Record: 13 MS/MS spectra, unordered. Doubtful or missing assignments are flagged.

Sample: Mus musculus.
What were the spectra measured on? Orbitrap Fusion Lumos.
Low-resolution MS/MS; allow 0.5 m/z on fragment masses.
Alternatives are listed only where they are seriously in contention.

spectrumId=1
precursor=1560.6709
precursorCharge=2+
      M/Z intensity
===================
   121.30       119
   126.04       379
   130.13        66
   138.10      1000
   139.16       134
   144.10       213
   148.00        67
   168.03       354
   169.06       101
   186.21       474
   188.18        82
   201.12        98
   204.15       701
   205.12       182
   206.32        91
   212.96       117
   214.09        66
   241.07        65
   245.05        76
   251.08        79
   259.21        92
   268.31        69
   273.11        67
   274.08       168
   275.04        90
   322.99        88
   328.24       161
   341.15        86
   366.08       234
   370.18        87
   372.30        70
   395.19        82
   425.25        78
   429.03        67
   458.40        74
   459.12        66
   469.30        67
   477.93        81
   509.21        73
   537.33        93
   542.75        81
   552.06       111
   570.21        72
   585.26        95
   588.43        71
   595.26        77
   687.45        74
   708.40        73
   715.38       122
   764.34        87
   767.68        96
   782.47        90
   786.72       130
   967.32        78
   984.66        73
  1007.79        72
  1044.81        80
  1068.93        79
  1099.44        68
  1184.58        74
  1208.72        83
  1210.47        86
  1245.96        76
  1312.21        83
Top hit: none found
Observed mass: 3119.327 Da

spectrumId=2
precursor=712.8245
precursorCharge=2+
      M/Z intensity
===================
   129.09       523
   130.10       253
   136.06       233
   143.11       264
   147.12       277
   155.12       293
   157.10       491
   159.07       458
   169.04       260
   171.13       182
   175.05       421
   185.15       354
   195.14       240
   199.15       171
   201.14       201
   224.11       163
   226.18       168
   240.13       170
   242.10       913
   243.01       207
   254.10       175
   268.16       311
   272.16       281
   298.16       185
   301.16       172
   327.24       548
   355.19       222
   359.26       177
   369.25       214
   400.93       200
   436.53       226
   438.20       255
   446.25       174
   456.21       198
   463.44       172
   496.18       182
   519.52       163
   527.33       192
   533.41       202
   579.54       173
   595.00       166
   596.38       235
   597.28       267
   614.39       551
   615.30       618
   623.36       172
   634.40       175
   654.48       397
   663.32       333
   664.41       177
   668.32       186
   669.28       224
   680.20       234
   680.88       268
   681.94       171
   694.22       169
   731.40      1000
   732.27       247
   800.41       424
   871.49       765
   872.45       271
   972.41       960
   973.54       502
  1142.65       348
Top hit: SPGLTAS[Phospho]PTSSPSR
Reliability: fairly confident
Other candidates: none
Calculated monoisotopic mass: 1423.6344 Da | Precursor error: +0.0 ppm | Matched intensity: 50% | Observed mass: 1423.634 Da
Assignments: 157.10 (a2); 175.05 (y1); 185.15 (b2); 224.11 (b3-H2O); 242.10 (b3); 327.24 (a4); 355.19 (b4); 359.26 (y3); 400.93 (y8-H3PO4 2+); 438.20 (b5-H2O); 446.25 (y4); 456.21 (b5); 527.33 (b6); 533.41 (y5); 596.38 (b7-H3PO4); 634.40 (y6); 669.28 (y13 2+); 694.22 (b7); 731.40 (y7); 732.27 (y7 13C); 800.41 (y8-H3PO4); 871.49 (y9-H3PO4); 872.45 (y9-H3PO4 13C); 972.41 (y10-H3PO4); 973.54 (y10-H3PO4 13C); 1142.65 (y12-H3PO4)

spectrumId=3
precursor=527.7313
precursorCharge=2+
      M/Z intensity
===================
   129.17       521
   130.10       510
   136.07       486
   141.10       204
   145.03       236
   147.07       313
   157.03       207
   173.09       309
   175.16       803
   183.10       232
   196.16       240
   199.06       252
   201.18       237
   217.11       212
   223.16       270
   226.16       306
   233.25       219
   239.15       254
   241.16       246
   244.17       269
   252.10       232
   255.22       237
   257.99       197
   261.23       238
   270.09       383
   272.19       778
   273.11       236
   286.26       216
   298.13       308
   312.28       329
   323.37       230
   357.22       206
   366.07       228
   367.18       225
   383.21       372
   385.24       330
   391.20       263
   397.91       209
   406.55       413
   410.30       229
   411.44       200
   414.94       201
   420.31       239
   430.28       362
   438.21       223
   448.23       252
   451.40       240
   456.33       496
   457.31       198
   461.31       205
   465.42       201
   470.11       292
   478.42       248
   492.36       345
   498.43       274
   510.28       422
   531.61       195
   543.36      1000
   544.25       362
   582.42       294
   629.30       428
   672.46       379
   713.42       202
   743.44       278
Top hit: GSS[Phospho]AESALPR
Reliability: fairly confident
Other candidates: GS[Phospho]SAESALPR, doubtful
Calculated monoisotopic mass: 1053.4492 Da | Precursor error: -1.1 ppm | Matched intensity: 28% | Observed mass: 1053.448 Da
Assignments (first sequence): 145.03 (b2); 175.16 (y1); 255.22 (y2-NH3); 272.19 (y2); 383.21 (b4); 385.24 (y3); 456.33 (y4); 457.31 (y4 13C); 543.36 (y5); 544.25 (y5 13C); 672.46 (y6); 743.44 (y7)

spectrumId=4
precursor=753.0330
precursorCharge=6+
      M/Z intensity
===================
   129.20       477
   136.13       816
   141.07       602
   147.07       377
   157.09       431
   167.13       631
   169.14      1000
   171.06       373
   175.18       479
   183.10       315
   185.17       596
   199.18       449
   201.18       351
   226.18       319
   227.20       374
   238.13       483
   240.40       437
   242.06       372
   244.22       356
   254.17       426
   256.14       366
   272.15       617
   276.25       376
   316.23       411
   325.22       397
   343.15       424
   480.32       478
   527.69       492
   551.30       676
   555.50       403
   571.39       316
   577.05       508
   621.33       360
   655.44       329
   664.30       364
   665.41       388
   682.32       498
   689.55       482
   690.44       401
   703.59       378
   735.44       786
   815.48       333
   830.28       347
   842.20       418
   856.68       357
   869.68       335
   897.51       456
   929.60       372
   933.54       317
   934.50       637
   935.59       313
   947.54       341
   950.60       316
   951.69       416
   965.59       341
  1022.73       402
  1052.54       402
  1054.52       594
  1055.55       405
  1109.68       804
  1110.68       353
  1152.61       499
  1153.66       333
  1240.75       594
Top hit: unassigned
Observed mass: 4512.154 Da

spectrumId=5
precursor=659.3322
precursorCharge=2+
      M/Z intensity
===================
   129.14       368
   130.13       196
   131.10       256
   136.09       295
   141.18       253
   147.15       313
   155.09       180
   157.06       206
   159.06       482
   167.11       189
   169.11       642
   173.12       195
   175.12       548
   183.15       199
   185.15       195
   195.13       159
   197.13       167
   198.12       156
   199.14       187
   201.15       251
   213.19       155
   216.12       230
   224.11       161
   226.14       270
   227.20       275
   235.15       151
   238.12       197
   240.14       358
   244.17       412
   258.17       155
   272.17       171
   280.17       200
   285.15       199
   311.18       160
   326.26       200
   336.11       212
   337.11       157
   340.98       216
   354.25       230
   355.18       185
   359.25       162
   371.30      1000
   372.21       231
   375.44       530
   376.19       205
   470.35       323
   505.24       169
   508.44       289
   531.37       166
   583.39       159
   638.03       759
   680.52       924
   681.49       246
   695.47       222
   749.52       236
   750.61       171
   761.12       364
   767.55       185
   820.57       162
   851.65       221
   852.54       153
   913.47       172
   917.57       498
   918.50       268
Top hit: SAGSPAS[Phospho]PLVPVR
Reliability: fairly confident
Other candidates: none
Calculated monoisotopic mass: 1316.6490 Da | Precursor error: +0.7 ppm | Matched intensity: 40% | Observed mass: 1316.650 Da
Assignments: 131.10 (a2); 141.18 (b2-H2O); 159.06 (b2); 175.12 (y1); 216.12 (b3); 285.15 (b4-H2O); 340.98 (y6 2+); 354.25 (y3-NH3); 371.30 (y3); 375.44 (y7-H3PO4 2+); 470.35 (y4); 508.44 (y9 2+); 583.39 (y5); 680.52 (y6); 681.49 (y6 13C); 749.52 (y7-H3PO4); 820.57 (y8-H3PO4); 917.57 (y9-H3PO4); 918.50 (y8)

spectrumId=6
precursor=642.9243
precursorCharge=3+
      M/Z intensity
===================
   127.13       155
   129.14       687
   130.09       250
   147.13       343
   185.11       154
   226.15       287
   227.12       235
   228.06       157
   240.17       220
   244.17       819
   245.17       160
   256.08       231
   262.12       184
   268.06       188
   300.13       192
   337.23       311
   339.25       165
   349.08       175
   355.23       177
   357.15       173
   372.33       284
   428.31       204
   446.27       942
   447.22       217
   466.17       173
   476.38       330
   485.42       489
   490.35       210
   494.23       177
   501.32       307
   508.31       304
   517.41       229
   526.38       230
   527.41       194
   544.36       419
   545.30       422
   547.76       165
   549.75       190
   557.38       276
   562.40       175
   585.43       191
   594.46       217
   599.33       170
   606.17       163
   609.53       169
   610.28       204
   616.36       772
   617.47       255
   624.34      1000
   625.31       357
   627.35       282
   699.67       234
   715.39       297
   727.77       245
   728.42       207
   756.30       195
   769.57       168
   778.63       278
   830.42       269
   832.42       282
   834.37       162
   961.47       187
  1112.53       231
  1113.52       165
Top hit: GSETGS[Phospho]ETHESDLAPSDK
Reliability: tentative
Other candidates: GSETGSET[Phospho]HESDLAPSDK, doubtful
Observed mass: 1925.751 Da
Assignments (first sequence): 127.13 (b2-H2O); 129.14 (y1-H2O); 147.13 (y1); 256.08 (b3-H2O); 262.12 (y2); 349.08 (y3); 357.15 (b4-H2O); 428.31 (y4-H2O); 446.27 (y4); 447.22 (y4 13C); 501.32 (b6-H3PO4); 517.41 (y5); 549.75 (y10 2+); 599.33 (b6); 610.28 (precursor-H3PO4 3+); 624.34 (y17 3+); 778.63 (y15-H3PO4 2+); 832.42 (y8); 961.47 (y9)

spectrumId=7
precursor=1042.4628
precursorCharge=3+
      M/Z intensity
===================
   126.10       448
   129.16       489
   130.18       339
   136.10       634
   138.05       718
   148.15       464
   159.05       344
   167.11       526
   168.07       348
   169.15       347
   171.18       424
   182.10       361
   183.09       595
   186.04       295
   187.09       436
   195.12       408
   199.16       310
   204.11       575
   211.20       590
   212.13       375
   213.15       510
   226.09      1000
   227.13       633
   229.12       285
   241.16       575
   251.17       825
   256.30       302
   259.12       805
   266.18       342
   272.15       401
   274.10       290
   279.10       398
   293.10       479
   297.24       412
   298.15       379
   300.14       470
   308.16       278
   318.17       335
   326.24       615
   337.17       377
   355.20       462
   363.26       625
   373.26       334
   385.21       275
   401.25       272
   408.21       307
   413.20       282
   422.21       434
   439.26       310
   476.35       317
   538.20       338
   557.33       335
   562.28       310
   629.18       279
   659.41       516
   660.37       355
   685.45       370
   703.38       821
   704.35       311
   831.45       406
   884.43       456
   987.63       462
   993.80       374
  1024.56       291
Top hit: unidentified
Observed mass: 3124.367 Da

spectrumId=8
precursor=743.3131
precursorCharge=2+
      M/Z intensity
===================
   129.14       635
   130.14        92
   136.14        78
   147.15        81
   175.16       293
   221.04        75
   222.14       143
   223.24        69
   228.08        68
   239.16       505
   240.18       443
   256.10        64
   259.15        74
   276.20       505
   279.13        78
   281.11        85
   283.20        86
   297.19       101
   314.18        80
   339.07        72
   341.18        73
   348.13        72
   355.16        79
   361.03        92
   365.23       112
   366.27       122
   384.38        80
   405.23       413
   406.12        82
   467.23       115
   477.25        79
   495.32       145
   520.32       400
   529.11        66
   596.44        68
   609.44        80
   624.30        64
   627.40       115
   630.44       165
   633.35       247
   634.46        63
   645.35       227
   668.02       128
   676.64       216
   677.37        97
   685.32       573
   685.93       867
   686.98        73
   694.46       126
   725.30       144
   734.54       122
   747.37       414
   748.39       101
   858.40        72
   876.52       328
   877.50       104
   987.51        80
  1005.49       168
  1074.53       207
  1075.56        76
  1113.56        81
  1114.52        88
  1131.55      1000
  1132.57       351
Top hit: QKGS[Phospho]EENLDETR
Reliability: confident
Other candidates: none
Calculated monoisotopic mass: 1484.6144 Da | Precursor error: -1.9 ppm | Matched intensity: 52% | Observed mass: 1484.612 Da
Assignments: 175.16 (y1); 239.16 (b2-H2O); 259.15 (y2-NH3); 276.20 (y2); 297.19 (b3-NH3); 314.18 (b3); 365.23 (y6-H2O 2+); 405.23 (y3); 406.12 (y3 13C); 520.32 (y4); 630.44 (y11-H3PO4 2+); 633.35 (y5); 634.46 (y5 13C); 694.46 (precursor-H3PO4 2+); 734.54 (precursor-H2O 2+); 747.37 (y6); 748.39 (y6 13C); 858.40 (y7-H2O); 876.52 (y7); 877.50 (y7 13C); 987.51 (y8-H2O); 1005.49 (y8); 1074.53 (y9-H3PO4); 1075.56 (y9-H3PO4 13C); 1131.55 (y10-H3PO4); 1132.57 (y10-H3PO4 13C)

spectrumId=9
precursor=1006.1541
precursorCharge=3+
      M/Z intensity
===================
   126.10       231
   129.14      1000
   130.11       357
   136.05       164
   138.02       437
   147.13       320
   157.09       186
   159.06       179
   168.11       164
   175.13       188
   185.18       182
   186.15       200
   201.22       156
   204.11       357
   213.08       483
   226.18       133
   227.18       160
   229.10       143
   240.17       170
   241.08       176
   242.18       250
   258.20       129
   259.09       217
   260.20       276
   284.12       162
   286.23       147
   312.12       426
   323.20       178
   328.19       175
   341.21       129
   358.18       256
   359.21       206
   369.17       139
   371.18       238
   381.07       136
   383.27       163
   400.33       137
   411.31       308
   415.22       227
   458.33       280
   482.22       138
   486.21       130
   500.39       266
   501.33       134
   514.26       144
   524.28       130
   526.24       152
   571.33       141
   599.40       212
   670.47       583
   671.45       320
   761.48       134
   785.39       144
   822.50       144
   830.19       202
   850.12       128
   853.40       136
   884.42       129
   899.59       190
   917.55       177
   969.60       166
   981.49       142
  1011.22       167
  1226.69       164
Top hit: IKEEVLS[Phospho]ESETEAHQDAAALDPDVVIK
Reliability: tentative
Other candidates: IKEEVLSES[Phospho]ETEAHQDAAALDPDVVIK, doubtful; IKEEVLSESET[Phospho]EAHQDAAALDPDVVIK, doubtful
Observed mass: 3015.440 Da
Assignments (first sequence): 129.14 (y1-H2O); 147.13 (y1); 186.15 (b3 2+); 242.18 (b2); 260.20 (y2); 341.21 (y3-H2O); 371.18 (b3); 458.33 (y4); 482.22 (b4-H2O); 500.39 (b4); 571.33 (a5); 599.40 (b5); 670.47 (y6); 671.45 (y6 13C); 785.39 (y7); 969.60 (y9); 1011.22 (b19-H3PO4 2+); 1226.69 (y12)

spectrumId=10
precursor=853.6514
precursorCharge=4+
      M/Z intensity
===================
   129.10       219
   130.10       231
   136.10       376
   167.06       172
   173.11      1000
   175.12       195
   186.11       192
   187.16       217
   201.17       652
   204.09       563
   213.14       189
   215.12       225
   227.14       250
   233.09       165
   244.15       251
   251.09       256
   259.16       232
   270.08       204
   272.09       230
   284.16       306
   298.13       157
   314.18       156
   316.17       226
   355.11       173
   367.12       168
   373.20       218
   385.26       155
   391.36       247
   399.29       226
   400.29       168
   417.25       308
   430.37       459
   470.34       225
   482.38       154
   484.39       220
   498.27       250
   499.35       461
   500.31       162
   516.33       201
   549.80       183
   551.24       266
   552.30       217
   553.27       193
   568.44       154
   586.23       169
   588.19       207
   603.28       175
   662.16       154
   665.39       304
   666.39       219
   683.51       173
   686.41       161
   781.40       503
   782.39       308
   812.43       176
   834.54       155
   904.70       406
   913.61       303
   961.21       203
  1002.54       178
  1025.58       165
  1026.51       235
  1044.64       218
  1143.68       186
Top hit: no reliable match
Observed mass: 3410.576 Da

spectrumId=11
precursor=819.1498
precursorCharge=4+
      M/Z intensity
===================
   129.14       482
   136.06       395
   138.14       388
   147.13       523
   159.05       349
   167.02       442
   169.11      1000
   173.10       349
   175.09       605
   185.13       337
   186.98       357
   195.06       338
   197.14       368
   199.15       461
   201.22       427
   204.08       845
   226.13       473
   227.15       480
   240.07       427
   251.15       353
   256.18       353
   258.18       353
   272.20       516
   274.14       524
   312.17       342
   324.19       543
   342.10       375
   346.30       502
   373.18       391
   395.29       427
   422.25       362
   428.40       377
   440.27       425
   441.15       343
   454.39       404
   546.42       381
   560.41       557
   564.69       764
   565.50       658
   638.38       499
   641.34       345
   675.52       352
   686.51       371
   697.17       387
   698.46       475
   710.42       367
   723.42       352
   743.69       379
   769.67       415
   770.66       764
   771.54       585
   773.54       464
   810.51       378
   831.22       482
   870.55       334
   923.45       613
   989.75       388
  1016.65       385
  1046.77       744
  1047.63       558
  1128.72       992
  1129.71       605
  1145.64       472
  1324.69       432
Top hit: not identified
Observed mass: 3272.570 Da

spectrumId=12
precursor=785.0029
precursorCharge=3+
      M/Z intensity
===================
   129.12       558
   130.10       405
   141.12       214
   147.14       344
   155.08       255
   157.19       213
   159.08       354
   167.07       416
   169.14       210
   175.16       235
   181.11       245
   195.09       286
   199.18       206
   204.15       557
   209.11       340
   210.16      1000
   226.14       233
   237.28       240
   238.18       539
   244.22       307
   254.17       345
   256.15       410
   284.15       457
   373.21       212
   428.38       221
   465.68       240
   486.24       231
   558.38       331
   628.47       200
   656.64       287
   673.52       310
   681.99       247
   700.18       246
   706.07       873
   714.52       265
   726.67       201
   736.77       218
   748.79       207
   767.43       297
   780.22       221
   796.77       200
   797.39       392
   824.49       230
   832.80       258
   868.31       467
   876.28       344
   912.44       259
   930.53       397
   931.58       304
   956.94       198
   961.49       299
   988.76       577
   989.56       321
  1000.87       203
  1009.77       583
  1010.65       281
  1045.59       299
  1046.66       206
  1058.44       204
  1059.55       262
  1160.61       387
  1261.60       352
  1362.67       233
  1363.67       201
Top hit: GTPPWS[Phospho]DGLTTDDSERPQEGK
Reliability: leaning
Other candidates: GT[Phospho]PPWSDGLTTDDSERPQEGK, doubtful
Observed mass: 2351.987 Da
Assignments (first sequence): 129.12 (y1-H2O); 141.12 (b2-H2O); 147.14 (y1); 167.07 (y3 2+); 204.15 (y2); 238.18 (b3-H2O); 256.15 (b3); 465.68 (y8 2+); 558.38 (y5); 681.99 (y12 2+); 700.18 (y18 3+); 714.52 (y6); 824.49 (y15 2+); 912.44 (y8-H2O); 930.53 (y8); 1000.87 (y17 2+); 1045.59 (y9); 1046.66 (y9 13C); 1160.61 (y10); 1261.60 (y11); 1362.67 (y12); 1363.67 (y12 13C)

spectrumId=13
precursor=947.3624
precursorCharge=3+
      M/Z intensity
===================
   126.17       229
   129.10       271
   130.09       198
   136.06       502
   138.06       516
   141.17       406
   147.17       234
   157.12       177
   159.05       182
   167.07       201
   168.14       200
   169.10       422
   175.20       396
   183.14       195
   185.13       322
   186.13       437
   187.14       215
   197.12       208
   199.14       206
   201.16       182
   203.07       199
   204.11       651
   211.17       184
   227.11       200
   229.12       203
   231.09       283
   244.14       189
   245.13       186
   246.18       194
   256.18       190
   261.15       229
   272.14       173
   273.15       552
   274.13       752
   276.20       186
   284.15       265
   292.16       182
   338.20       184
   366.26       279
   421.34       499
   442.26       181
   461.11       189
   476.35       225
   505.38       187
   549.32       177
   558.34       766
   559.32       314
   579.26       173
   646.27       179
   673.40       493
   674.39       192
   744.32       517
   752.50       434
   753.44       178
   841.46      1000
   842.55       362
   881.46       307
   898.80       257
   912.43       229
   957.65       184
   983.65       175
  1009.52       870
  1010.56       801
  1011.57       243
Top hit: unidentified
Observed mass: 2839.065 Da